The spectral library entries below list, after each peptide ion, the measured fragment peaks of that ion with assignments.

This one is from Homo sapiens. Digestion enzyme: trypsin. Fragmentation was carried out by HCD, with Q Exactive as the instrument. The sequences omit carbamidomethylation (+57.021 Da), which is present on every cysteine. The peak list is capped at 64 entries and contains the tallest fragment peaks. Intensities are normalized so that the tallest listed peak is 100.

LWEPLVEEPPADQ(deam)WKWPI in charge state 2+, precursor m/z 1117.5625
m/z 102.055, Int. 6 immonium E
m/z 129.102, Int. 38
m/z 130.065, Int. 6
m/z 136.075, Int. 13
m/z 141.102, Int. 27
m/z 147.112, Int. 13
m/z 159.091, Int. 33 immonium W
m/z 170.060, Int. 6
m/z 183.149, Int. 26
m/z 187.086, Int. 11
m/z 207.683, Int. 20
m/z 211.144, Int. 45 y2-H2O
m/z 229.154, Int. 100 y2
m/z 244.165, Int. 7
m/z 272.175, Int. 37 a2
m/z 298.155, Int. 7
m/z 300.170, Int. 67 b2
m/z 303.882, Int. 9
m/z 310.211, Int. 29 PLV internal
m/z 312.153, Int. 5
m/z 315.181, Int. 6
m/z 316.129, Int. 13
m/z 381.175, Int. 7 PPAD internal
m/z 393.250, Int. 23
m/z 398.206, Int. 15
m/z 415.233, Int. 32 y3
m/z 421.243, Int. 16
m/z 429.212, Int. 25 b3
m/z 439.254, Int. 32 EPLV internal
m/z 497.274, Int. 7
m/z 510.218, Int. 24 PPADQ(deam) internal
m/z 540.300, Int. 6
m/z 543.328, Int. 7 y4
m/z 550.288, Int. 7
m/z 568.296, Int. 43 PLVEE internal
m/z 696.296, Int. 17 PPADQ(deam)W internal
m/z 727.344, Int. 7
m/z 738.415, Int. 29 b6
m/z 824.390, Int. 98
m/z 867.458, Int. 7 b7
m/z 870.428, Int. 6
m/z 883.422, Int. 6
m/z 895.409, Int. 6
m/z 913.420, Int. 7
m/z 948.464, Int. 6
m/z 982.472, Int. 19
m/z 992.456, Int. 46
m/z 996.499, Int. 15 b8
m/z 1010.468, Int. 66
m/z 1077.501, Int. 16
m/z 1121.499, Int. 15
m/z 1139.513, Int. 7
m/z 1141.573, Int. 12 y9
m/z 1238.617, Int. 95 y10
m/z 1250.543, Int. 14
m/z 1263.588, Int. 16
m/z 1268.557, Int. 33
m/z 1367.637, Int. 23
m/z 1391.679, Int. 16
m/z 1496.698, Int. 14 y12
m/z 1559.745, Int. 16
m/z 1577.758, Int. 21 y13-H2O
m/z 1595.766, Int. 6 y13
m/z 1805.898, Int. 16 y15
Confidence: fairly confident, 95%